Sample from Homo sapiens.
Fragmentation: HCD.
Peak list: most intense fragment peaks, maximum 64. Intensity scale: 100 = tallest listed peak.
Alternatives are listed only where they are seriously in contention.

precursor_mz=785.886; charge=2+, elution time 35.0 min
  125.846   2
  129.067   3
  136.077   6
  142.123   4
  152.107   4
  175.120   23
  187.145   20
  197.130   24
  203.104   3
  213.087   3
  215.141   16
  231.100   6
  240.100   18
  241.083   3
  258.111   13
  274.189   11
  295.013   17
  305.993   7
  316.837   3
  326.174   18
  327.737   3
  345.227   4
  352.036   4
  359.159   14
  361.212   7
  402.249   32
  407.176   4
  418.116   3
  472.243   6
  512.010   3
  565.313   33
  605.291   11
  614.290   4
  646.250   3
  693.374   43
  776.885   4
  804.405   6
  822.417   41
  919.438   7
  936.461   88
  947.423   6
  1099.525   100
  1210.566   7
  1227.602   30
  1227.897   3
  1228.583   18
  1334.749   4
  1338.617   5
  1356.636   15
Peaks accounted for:
- 1099.525: y9
- 936.461: y8
- 693.374: y6
- 822.417: y7
- 565.313: y5
- 402.249: y4
- 197.130: b2-H2O
- 175.120: y1
- 187.145: a2
- 240.100: internal EQ-H2O
- 326.174: b3-H2O
- 215.141: b2
- 1356.636: y11
- 359.159: internal TEQ
- 258.111: internal EQ
- 274.189: y2
- 605.291: y10-H2O(2+)
- 1210.566: y10-NH3
- 919.438: y8-NH3
- 231.100: internal TE
- 136.077: imm Y
- 804.405: y7-H2O
- 472.243: b4
- 1338.617: y11-H2O
- 776.885: parent-H2O(2+)
- 614.290: y10(2+)
- 345.227: y3
- 129.067: internal GA
- 203.104: internal TE-CO
- 213.087: internal TE-H2O
Possible identities:
1) LTEQYNEQYGAVR: 99%
Molecular formula: C68H103N19O24; Calculated monoisotopic mass: 1569.7423 Da; Matched intensity: 82%; Protein: RNA-binding protein 4 (RBM4, Q9BWF3); Residues: 186-198; Precursor neutral mass: 1569.757 Da; Order not shown by the fragments: L1-T2